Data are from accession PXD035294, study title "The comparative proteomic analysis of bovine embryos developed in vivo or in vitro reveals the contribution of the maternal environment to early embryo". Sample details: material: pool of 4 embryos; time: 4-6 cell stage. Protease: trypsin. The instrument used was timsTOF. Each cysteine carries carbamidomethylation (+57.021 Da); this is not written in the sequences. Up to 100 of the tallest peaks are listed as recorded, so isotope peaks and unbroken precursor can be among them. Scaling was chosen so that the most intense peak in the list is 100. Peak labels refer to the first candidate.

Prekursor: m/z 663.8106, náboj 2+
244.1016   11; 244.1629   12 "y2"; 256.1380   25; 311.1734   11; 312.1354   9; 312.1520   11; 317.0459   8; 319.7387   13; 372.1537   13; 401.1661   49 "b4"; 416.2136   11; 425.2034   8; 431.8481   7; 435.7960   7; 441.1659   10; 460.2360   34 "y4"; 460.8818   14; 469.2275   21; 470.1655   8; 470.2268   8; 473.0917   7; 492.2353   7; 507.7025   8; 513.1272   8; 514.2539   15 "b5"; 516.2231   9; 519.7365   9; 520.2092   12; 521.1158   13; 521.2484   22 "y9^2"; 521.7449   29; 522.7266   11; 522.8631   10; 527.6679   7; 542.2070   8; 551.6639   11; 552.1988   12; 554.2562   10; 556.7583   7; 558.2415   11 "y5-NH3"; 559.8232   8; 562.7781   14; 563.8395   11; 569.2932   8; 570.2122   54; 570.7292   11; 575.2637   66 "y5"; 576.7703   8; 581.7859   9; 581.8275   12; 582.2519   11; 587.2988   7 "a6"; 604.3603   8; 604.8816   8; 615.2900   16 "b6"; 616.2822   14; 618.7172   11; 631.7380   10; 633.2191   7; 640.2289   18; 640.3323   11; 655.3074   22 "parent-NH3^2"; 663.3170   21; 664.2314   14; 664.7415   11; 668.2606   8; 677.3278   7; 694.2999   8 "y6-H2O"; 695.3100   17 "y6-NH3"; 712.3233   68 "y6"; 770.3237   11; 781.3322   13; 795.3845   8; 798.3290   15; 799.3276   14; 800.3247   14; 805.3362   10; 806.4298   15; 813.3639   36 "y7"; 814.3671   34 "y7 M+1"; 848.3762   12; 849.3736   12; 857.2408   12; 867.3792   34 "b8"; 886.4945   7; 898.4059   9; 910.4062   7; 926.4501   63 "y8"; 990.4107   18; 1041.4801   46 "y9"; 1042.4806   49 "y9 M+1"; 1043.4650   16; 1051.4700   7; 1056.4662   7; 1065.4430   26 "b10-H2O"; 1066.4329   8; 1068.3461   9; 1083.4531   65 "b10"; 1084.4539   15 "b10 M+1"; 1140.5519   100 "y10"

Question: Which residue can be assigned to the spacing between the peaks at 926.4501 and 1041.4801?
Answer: Difference 115.0300, in line with aspartate (D) (residue mass 115.0269).

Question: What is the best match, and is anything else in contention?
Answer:
  GEVDLTHDSEPK - 99%

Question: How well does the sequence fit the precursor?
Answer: m/z calculated: 663.8122. Resulting error: -2.5 ppm.

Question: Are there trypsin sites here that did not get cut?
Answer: Zero.

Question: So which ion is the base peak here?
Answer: The signal at m/z 1140.5519 is annotated y10: the last 10 residues (VDLTHDSEPK), charge 1+.

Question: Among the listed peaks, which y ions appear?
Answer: y2, y4, y5, y6, y7, y8, y9 and y10.